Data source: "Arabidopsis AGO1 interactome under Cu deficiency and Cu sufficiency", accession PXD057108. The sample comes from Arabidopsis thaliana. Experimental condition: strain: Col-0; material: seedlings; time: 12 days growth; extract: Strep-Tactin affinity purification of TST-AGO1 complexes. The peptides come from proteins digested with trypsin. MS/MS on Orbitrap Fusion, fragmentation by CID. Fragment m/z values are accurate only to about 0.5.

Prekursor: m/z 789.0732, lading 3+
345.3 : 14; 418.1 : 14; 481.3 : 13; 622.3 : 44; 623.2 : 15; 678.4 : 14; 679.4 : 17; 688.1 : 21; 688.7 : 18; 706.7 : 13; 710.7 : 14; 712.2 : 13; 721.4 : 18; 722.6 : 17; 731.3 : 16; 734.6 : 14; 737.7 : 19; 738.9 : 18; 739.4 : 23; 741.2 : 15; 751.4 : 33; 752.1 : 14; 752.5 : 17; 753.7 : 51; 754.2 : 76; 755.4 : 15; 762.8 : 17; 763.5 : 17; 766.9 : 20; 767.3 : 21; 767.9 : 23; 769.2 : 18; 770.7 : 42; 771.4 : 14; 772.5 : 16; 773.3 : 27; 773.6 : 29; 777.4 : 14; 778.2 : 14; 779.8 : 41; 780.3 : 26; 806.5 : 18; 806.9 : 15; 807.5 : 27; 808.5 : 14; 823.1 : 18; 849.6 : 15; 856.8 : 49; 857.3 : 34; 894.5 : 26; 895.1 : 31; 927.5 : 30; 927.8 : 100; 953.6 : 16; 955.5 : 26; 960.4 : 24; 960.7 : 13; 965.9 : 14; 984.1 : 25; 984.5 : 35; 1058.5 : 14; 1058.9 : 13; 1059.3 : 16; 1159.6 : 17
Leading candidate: VNNLLNGYAQGFNPAAVGGYGLR 0.90
Chemical formula: C106H161N31O31 | Monoisotopic mass: 2364.1975 Da | Cleavages seen: 7 of 22 | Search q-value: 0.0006 | Observed mass: 2364.198 Da
Fragment assignments: 622.3 y(6), 960.4 y(10), 739.4 y(15)^2, 823.1 b(16)^2, 721.4 y(7), 849.6 y(17)^2, 623.2 y(6) M+1, 752.1 b(14)^2, 345.3 y(3)